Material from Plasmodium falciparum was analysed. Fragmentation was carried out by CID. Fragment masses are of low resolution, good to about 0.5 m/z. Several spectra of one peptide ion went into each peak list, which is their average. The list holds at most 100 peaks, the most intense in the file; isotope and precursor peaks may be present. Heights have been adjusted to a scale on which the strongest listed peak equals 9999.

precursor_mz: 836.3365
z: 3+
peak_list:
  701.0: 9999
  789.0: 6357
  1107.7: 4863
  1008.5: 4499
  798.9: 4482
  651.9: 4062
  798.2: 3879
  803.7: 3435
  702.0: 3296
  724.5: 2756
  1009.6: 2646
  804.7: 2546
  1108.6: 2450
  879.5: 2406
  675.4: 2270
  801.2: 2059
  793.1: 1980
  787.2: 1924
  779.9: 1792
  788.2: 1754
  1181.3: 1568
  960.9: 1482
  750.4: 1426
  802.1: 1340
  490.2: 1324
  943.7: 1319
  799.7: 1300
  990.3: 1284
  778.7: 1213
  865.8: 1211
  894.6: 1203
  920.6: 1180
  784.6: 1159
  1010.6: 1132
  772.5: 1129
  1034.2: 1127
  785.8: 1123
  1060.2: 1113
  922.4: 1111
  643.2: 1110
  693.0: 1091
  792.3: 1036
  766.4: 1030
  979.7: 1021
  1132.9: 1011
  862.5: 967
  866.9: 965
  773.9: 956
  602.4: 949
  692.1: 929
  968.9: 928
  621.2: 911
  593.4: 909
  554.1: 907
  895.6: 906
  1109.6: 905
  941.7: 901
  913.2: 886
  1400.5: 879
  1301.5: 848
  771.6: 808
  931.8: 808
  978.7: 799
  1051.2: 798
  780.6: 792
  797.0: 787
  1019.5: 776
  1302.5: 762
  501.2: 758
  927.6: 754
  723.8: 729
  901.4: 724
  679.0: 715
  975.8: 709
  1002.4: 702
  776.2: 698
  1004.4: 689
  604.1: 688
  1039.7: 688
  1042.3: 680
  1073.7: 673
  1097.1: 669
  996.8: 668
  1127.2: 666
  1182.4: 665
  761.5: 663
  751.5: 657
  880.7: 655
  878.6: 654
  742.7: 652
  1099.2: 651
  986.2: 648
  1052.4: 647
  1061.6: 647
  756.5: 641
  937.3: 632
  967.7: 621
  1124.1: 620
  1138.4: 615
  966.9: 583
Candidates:
* NQEEGS(+79.97)TNC(+57.02)SNVVEEEMTLEK (0.50)
* NQEEGST(+79.97)NC(+57.02)SNVVEEEMTLEK (0.35)
* NQEEGSTNC(+57.02)S(+79.97)NVVEEEMTLEK (0.10)
Peak identities for the leading candidate: 490.2: y4, 750.4: y6, 879.5: y7, 1008.5: y8, 1107.7: y9, 604.1: y10^2, 784.6: y13^2, 501.2: b4, 1301.5: b11, 1400.5: b12, 701.0: b12^2, 1181.3: b20^2, 1019.5: y18-H3PO4^2, 1002.4: b9-H3PO4, 602.4: b11-H3PO4^2, 1060.2: b18^2 or y18-NH3^2, 803.7: precursor-H3PO4^3, 751.5: y6+i, 880.7: y7+i, 1108.6: y9+i, 1302.5: b11+i